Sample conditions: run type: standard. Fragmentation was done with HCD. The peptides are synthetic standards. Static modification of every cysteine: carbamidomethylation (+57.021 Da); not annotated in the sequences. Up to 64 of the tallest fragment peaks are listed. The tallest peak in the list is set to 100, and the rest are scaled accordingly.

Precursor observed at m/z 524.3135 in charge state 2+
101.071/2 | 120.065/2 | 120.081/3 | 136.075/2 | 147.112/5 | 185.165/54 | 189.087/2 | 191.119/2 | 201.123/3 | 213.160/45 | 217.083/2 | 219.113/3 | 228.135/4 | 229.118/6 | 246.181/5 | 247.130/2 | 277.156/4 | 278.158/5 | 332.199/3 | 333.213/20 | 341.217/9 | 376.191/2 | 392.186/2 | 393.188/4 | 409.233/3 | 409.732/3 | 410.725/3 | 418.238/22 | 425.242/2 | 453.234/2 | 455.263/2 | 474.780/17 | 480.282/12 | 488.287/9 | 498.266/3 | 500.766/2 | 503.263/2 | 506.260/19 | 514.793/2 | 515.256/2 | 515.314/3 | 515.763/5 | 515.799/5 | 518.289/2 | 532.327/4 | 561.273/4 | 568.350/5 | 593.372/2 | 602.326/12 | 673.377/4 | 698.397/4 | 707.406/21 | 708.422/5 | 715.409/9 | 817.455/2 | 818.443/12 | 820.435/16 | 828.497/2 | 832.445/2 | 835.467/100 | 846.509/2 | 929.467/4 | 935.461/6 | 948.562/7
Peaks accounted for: y1+ +K (147.112), y2+ +V (246.181), y3+ +S (333.213), y4+ +F (480.282), y5+ +I (593.372), y6+ +N (707.406), y7+ +Q (835.467), y7++ (418.238), y8+ +I (948.562), y8++ (474.780), b2+ +VI (213.160), b3+ +Q (341.217), b4+ +N (455.263), b5+ +I (568.350), b6+ +F (715.409), y7-H2O+ (817.455), y7-NH3+ (818.443), y7-H2O++ (409.233), y7-NH3++ (409.732), b6-NH3+ (698.397), a2+ (185.165), parent-H2O++ (515.314), parent-NH3++ (515.799), internal-NI (228.135), internal-QNIF (503.263), Q immonium (101.071), F immonium (120.081)
Best match: VIQNIFSVK - very high
Modified residues: none
Formula: C49H82N12O13
Mass error: +0.0 ppm
Cleavages seen: 8 of 8